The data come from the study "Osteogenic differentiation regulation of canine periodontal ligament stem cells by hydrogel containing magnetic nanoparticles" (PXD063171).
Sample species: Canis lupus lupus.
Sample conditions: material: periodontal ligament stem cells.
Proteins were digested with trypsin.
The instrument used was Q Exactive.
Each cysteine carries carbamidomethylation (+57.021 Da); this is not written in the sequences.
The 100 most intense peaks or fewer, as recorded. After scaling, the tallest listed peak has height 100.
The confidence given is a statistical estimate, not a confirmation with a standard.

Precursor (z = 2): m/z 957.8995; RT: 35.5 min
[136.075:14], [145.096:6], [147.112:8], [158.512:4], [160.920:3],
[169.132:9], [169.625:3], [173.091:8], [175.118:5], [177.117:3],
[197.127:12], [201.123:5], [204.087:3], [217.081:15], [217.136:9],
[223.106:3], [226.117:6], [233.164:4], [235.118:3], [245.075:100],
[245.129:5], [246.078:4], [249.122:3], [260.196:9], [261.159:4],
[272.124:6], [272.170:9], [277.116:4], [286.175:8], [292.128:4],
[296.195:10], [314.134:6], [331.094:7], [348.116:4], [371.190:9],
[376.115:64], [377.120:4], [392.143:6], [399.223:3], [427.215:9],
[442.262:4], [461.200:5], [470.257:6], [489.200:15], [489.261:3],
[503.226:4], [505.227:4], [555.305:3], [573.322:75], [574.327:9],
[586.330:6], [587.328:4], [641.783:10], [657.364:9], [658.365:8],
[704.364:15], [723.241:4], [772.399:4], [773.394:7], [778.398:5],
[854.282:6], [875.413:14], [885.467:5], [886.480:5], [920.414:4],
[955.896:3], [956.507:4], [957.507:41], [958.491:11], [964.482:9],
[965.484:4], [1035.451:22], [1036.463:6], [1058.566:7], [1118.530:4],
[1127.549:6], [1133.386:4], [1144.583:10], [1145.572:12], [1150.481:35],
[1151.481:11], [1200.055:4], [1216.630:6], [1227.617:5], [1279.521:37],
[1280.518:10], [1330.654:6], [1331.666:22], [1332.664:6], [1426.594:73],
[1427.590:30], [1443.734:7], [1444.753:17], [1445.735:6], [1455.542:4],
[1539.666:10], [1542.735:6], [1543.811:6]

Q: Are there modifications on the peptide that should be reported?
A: No, nothing to report.

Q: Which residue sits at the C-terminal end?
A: K = lysine.

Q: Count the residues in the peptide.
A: A total of 16 residues.

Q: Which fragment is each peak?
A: 245.075 = b2; 573.322 = y5; 1426.594 = y12; 376.115 = b3; 1279.521 = y11; 1150.481 = y10; 1427.590 = y12+i; 1035.451 = y9; 489.200 = b4; 704.364 = y6; 217.081 = a2; 875.413 = y8; 1151.481 = y10+i; 1539.666 = y13; 1280.518 = y11+i; 260.196 = y2; 217.136 = int. MI-CO; 427.215 = int. PSEI; 574.327 = y5+i; 147.112 = y1; 314.134 = int. PSE; 392.143 = int. FED; 1036.463 = y9+i; 245.129 = int. MI; 461.200 = a4; 246.078 = b2+i; 233.164 = int. IF-CO; 277.116 = int. FE; 377.120 = b3+i; 348.116 = a3; 505.227 = int. IFED; 261.159 = int. IF; 555.305 = y5-H2O; 249.122 = int. FE-CO

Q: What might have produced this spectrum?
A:
1. DEMIFEDCGNMPSEIK 0.99

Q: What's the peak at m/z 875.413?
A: m/z 875.413 is identified as y8, representing the last 8 residues (GNMPSEIK), charge 1+.

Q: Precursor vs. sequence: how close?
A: We calculate m/z 957.8995, so the error is 0.0 ppm.

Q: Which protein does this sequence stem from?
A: Sodium/potassium-transporting ATPase subunit beta-1 (ATP1B1, P06583), residues 119 to 134; number of other genes with the same peptide: 1.

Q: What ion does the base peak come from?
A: It is b2 at m/z 245.075: the first 2 residues (DE), charge 1+.